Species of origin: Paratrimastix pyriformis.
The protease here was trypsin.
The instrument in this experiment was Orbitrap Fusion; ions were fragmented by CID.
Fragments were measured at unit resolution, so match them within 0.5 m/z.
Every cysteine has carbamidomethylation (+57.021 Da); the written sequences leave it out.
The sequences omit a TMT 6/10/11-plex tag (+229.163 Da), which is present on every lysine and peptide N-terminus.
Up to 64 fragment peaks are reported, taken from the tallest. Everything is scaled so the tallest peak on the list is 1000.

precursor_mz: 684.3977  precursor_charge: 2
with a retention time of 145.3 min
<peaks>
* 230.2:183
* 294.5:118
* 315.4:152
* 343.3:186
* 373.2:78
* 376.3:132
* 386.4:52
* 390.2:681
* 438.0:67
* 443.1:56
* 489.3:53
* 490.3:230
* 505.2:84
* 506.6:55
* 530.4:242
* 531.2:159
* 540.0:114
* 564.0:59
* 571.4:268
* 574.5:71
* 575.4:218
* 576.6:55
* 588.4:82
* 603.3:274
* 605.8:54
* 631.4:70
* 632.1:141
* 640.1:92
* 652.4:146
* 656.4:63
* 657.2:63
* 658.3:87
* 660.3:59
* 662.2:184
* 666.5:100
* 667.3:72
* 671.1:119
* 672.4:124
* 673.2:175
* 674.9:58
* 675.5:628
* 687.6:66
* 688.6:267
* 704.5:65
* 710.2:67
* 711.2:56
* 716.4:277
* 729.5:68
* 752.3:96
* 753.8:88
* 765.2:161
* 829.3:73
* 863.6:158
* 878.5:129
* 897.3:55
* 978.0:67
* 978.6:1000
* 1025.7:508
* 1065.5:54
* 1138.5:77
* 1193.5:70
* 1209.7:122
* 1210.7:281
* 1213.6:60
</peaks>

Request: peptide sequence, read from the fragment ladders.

For the precursor at m/z 684.3977 in charge state 2+, the neutral mass is 1366.781 Da.

From the C-terminus, the y series, with water plus one proton (19.018) as its origin:
y(n) 390.2: +371.2 = an unassigned stretch
y(n) 505.2: +115.0 = D
y(n) 652.4: +147.2 = F
y(n) 878.5: +226.1 = a gap, perhaps E + P, or L/I + L/I
y(n) 1025.7: +147.2 = F
The whole peptide (MH+) lies 342.1 above the last y ion, matching L/I with the terminal +229.16

b series read N-terminus first; origin at a proton (1.007):
b1 343.3: +342.3 = L/I with the terminal +229.16
b2 490.3: +147.0 = F
b3 603.3: +113.0 = L/I
b4 716.4: +113.1 = L/I
b5 863.6: +147.2 = F
b6 978.6: +115.0 = D
From the final b ion to the whole peptide (MH+ minus water): 371.2 = an unassigned stretch

Reading, N- to C-terminus: LFLLFD<371.2> (unresolved stretches are given as masses). Leu and Ile weigh the same, so both are written L.

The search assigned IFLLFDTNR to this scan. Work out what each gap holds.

TNR accounts for the 371.2 gap (calc. 371.192).
Peptide mass: 1366.781 Da (calculated).

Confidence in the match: confident, 99%
Peak identities: 390.2 y3, 505.2 y4, 652.4 y5, 878.5 y7, 1025.7 y8, 343.3 b1, 490.3 b2, 603.3 b3, 716.4 b4, 863.6 b5, 978.6 b6, 373.2 y3-NH3, 315.4 a1, 575.4 a3, 675.5 prec-H2O²⁺